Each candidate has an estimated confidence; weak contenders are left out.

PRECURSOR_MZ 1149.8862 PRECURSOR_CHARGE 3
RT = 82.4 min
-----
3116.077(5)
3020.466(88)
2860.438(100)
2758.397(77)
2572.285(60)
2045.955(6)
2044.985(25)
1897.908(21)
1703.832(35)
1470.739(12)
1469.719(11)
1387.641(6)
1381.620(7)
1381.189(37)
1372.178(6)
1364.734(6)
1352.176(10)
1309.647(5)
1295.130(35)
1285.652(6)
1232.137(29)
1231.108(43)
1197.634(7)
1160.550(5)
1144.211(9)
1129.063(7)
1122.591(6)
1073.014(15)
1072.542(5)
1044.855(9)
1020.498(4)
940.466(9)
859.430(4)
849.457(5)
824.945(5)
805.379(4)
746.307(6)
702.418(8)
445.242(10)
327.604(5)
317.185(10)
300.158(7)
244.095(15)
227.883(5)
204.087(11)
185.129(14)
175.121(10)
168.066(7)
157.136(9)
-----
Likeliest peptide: LADQC(cam)TGLQGFLVFH(cam)SFGGGTGSGFTSLLMER
Reliability: toss-up
Alternative assignments: none
Neutral mass: 3446.637 Da
Matched peaks: 157.136: a2+, 175.121: y1+, 185.129: b2+, 244.095: internal-DQ, 300.158: b3+, 746.307: b7+, 849.457: y7+, 940.466: y18-H2O++, 1072.542: y20++, 1122.591: y10-H2O+, 1129.063: y21++, 1144.211: parent-NH3+++, 1231.108: y23++, 1295.130: y24++, 1469.719: y15+, 1703.832: y17+, 1897.908: y18+, 2044.985: y19+, 2572.285: y24-NH3+, 2860.438: y27+, 3020.466: y28+

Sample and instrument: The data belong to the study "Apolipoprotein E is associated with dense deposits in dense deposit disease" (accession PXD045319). Taxonomy: Homo sapiens. Conditions of this sample: material: laser-microdissected glomeruli (FFPE kidney biopsy); clinical group: C3 glomerulonephritis. Protease: trypsin.